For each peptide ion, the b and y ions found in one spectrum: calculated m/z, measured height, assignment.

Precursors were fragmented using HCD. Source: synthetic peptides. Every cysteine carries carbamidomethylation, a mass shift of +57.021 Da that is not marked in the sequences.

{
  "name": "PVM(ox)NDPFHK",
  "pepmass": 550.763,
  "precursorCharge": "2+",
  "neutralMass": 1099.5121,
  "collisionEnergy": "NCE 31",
  "mz": [528.293,573.234,904.398,197.128,284.172,757.363,344.164,1003.467,817.355,147.113,502.237,452.703,477.711,431.240,643.320,458.207,954.414],
  "y": [100,58,57,43,32,22,21,18,17,14,14,12,7,6,6,5,4],
  "ann": ["y4","b5","y7","b2","y2","y6","b3","y8","b7","y1","y8++","y7++","b8++","y3","y5","b4","b8"]
}

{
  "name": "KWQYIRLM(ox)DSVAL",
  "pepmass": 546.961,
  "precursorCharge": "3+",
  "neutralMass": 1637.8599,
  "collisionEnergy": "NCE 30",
  "mz": [132.102,718.871,719.388,754.390,669.337,203.139,625.821,568.308,315.182,443.240,606.303,438.248,875.489,494.790,1337.667],
  "y": [100,96,77,77,72,58,19,7,4,4,4,2,2,1,1],
  "ann": ["y1","b11++","b5","b12++","b10++","y2","b9++","b8++","b2","b3","b4","b6++","b6","b7++","b10"]
}

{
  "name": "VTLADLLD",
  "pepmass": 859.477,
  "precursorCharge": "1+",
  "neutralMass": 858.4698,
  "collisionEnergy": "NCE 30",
  "mz": [500.271,613.356,385.245,201.123,247.129,314.207,726.440],
  "y": [100,69,43,41,29,24,19],
  "ann": ["b5","b6","b4","b2","y2","b3","b7"]
}

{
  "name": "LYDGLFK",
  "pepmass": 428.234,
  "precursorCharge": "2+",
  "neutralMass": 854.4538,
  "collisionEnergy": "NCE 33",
  "mz": [579.314,294.181,742.377,464.287,147.113,562.287,407.265,277.155,449.203],
  "y": [100,66,56,34,20,11,7,5,5],
  "ann": ["y5","y2","y6","y4","y1","b5","y3","b2","b4"]
}

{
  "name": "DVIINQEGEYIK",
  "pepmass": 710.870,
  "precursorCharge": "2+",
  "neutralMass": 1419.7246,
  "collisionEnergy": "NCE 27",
  "mz": [328.187,215.103,980.468,1093.552,609.324,738.367,1206.636,866.425,147.113,603.822,441.271,423.260,547.280,490.738,260.197,552.303,555.314,683.372,812.415],
  "y": [100,92,87,60,19,17,16,15,13,13,12,11,8,7,6,3,2,2,1],
  "ann": ["b3","b2","y8","y9","y5","y6","y10","y7","y1","y10++","b4","y3","y9++","y8++","y2","y4","b5","b6","b7"]
}

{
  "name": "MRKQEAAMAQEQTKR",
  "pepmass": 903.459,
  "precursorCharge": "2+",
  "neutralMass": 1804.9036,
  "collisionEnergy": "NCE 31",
  "mz": [175.119,288.149,532.320,673.345,1133.573,1631.799,1274.598],
  "y": [100,33,33,33,33,33,17],
  "ann": ["y1","b2","y4","b5","y10","b14","b11"]
}

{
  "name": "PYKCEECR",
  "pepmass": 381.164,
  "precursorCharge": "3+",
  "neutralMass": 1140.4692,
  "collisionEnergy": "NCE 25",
  "mz": [522.716,753.265,441.184,335.150,464.192,593.235,175.119,261.123,377.136,881.360],
  "y": [100,48,41,18,16,16,9,7,5,2],
  "ann": ["y7++","y5","y6++","y2","y3","y4","y1","b2","y5++","y6"]
}

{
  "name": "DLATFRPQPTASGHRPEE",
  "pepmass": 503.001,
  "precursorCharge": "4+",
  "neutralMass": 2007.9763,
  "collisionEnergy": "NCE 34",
  "mz": [229.118,148.060,594.296,811.369,570.617,882.406,406.188,724.337,540.757,334.162,804.898,536.934,667.316,530.257,362.672,374.156,441.707,300.155,983.454,855.421,653.313,704.373,731.363,1080.507,487.911,401.203,545.950,578.301,604.786,621.315],
  "y": [100,90,78,53,51,42,32,30,27,25,23,20,18,17,16,16,15,13,13,12,10,10,9,9,5,3,3,3,3,3],
  "ann": ["b2","y1","y16+++","y7","y15+++","y8","y7++","y6","y10++","y5++","y14++","y14+++","y5","y4","y6++","y3","y8++","b3","y9","y15++","y12++","b6","y13++","y10","y13+++","b4","b15+++","b16+++","y11++","b17+++"]
}

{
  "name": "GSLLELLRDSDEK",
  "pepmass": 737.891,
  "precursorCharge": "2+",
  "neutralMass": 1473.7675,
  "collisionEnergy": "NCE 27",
  "mz": [1199.627,276.155,258.145,1104.553,1328.669,997.568,478.214,975.511,147.113,862.427,609.322,749.342,1217.637,665.864,371.229,500.271,593.241,882.541,552.780,1084.600,613.356,391.182,709.380,726.440,488.259],
  "y": [100,70,38,28,28,27,24,20,19,14,12,12,11,10,7,7,7,7,6,6,5,4,4,4,2],
  "ann": ["b11","y2","b3","y9","b12","b9","y4","y8","y1","y7","y10++","y6","y10","y11++","b4","b5","y5","b8","y9++","b10","b6","y3","y12++","b7","y8++"]
}

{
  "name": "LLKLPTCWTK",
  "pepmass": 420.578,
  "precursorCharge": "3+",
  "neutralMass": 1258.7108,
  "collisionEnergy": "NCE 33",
  "mz": [792.371,905.455,355.270,594.270,396.689,434.240,695.318,248.160,468.354,147.113,227.175,573.821,453.231],
  "y": [100,37,28,26,16,15,15,14,12,11,5,3,2],
  "ann": ["y6","y7","b3","y4","y6++","y3","y5","y2","b4","y1","b2","y9++","y7++"]
}

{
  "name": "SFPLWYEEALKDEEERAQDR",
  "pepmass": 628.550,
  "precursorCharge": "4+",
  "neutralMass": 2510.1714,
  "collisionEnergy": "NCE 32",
  "mz": [689.652,940.935,859.403,759.698,1033.974,727.347,627.626,794.882,730.360,638.300,175.119,235.108,387.696,516.739,574.252,694.842,1090.516,573.271,530.257,487.243,425.869,452.218,323.175,332.160,774.385,1032.470,245.124,489.242,674.986],
  "y": [100,85,67,63,58,38,34,30,26,25,22,22,19,19,19,19,12,10,8,7,5,5,4,4,3,3,1,1,1],
  "ann": ["y16+++","y15++","y14++","y18+++","y16++","y17+++","y15+++","y13++","y12++","y10++","y1","b2","y6++","y8++","y9++","y11++","y17++","y14+++","y13+++","y12+++","y10+++","y7++","y5++","b3","y6","y8","y4++","y4","b16+++"]
}

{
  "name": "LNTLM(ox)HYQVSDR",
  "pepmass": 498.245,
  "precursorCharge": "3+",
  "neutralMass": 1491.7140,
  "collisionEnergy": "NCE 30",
  "mz": [633.301,526.235,690.322,767.368,228.134,904.427,604.305,476.246,175.119,452.717,377.178,582.777,602.295,329.182,1051.463,290.146],
  "y": [100,72,68,65,58,54,52,48,44,43,42,40,25,15,13,4],
  "ann": ["y10++","y8++","y11++","y6","b2","y7","y5","y4","y1","y7++","y3","y9++","b10++","b3","y8","y2"]
}

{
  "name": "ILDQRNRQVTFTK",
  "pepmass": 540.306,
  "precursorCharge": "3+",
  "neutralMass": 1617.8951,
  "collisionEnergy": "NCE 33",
  "mz": [686.378,147.113,736.902,612.844,723.404,639.357,248.160,753.413,696.871,227.175,448.757,562.320,342.202,512.786,395.229,496.277,497.277,595.345,440.256,626.362,740.405,993.548],
  "y": [100,95,87,85,74,54,45,30,26,17,16,16,13,9,7,7,6,6,2,2,1,1],
  "ann": ["b11++","y1","b12++","b10++","y6","y10++","y2","y12++","y11++","b2","b7++","b9++","b3","b8++","y3","y4","y8++","y5","y7++","b5","b6","y8"]
}

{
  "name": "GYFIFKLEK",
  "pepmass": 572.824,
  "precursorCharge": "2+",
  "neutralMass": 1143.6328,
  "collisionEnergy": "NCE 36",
  "mz": [664.403,389.239,777.487,221.092,924.555,368.160,517.334,147.113,462.781,481.245,869.492,332.705,544.313],
  "y": [100,55,53,44,39,38,31,20,13,4,3,2,2],
  "ann": ["y5","y3","y6","b2","y7","b3","y4","y1","y7++","b4","b7","y5++","y8++"]
}